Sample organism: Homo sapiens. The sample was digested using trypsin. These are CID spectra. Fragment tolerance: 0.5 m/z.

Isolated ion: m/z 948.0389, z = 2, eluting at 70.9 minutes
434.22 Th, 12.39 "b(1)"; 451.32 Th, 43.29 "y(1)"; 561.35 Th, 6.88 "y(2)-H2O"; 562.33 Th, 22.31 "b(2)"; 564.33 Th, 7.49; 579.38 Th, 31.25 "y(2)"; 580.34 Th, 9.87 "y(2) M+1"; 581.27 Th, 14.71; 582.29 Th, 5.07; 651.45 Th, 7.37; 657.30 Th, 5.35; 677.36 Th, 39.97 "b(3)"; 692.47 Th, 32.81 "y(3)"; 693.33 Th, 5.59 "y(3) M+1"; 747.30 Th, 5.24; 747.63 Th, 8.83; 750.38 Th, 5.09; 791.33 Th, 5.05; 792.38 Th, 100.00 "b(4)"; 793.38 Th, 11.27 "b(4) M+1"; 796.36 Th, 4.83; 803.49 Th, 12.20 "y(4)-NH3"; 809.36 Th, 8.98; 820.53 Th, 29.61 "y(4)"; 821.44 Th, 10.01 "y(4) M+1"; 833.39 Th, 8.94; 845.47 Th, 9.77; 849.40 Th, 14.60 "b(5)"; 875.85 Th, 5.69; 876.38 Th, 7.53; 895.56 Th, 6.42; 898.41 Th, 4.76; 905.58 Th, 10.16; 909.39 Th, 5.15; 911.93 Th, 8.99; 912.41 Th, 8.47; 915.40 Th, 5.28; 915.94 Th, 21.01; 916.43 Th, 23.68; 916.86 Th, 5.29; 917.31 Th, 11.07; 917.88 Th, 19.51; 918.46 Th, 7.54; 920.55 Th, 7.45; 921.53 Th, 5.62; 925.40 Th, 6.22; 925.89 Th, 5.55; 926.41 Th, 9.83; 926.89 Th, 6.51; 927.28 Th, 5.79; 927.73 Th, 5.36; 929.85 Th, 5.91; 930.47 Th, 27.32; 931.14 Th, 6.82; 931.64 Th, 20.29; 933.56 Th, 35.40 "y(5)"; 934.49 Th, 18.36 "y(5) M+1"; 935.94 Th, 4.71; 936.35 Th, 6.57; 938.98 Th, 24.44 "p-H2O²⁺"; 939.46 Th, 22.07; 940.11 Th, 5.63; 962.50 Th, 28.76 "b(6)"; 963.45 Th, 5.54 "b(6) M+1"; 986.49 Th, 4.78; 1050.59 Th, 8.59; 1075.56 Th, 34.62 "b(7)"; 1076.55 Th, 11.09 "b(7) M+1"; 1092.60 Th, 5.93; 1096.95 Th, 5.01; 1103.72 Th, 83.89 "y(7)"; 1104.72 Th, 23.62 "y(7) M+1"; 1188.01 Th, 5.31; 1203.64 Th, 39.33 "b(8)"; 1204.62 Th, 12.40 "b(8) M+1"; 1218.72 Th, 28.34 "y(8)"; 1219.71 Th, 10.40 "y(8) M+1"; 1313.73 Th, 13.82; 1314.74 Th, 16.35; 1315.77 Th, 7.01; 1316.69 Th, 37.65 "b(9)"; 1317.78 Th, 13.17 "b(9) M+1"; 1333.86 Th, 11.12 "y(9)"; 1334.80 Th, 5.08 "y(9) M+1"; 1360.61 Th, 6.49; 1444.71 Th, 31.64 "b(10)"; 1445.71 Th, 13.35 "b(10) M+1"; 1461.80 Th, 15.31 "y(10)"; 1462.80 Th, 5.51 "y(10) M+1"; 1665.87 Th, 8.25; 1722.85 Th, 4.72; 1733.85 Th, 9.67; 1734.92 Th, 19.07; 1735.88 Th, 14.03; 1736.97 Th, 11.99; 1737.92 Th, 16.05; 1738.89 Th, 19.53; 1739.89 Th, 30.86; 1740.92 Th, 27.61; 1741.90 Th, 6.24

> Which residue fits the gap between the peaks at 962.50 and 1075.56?
For a gap of 113.06, the match is leucine or isoleucine (L/I), with residue mass 113.08.

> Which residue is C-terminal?
K, that is, lysine.

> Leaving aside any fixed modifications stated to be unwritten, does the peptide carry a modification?
Yes. Modification entry: a TMTpro tag on the N-terminus and a TMTpro tag on K11.

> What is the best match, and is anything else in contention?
{"[+304.2071]-EQDDGILQIQK[+304.2071]": 0.99}

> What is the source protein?
Myotubularin-related protein 12 (MTMR12, Q9C0I1), residues 284 to 294.

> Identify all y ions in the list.
y1, y2, y3, y4, y5, y7, y8, y9 and y10.

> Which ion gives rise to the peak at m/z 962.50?
Peak m/z 962.50 -> b(6): the first 6 residues (EQDDGI), charge 1+.